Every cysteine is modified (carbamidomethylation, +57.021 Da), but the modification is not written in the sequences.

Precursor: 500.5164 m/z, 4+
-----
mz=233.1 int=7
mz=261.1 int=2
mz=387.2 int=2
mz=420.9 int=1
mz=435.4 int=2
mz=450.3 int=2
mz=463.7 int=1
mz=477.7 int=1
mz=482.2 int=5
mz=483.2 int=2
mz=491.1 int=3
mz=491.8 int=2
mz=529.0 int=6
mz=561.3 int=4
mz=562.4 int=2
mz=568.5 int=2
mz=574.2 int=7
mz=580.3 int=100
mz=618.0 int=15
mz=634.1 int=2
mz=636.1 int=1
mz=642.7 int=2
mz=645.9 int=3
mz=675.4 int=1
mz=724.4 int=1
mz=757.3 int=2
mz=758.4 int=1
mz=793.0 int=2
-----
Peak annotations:
* 793.0 = y13^2
* 618.0 = y16^3
* 261.1 = b2
* 580.3 = b10^2
* 645.9 = b11^2
* 233.1 = a2
Sequence: FIGPHLEHLDMFGDK(+8.01)VK(+8.01)
Estimated probability: 0.99
Mods: a heavy SILAC label on K15 and a heavy SILAC label on K17
Matched intensity: 71%
Cleavages seen: 5 of 16
Order not fixed by the main ion series: G3-P4, H5-D10, F12-K17

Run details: This sample is of Staphylococcus aureus subsp. aureus str. Newman origin. Recorded for this sample: strain: Newman; material: cells; medium: chemically defined medium without methionine; treatment: methionine addition after methionine deprivation; dose: 10 mM methionine. The digest was prepared with trypsin. Expect fragment mass errors of up to 0.5 m/z.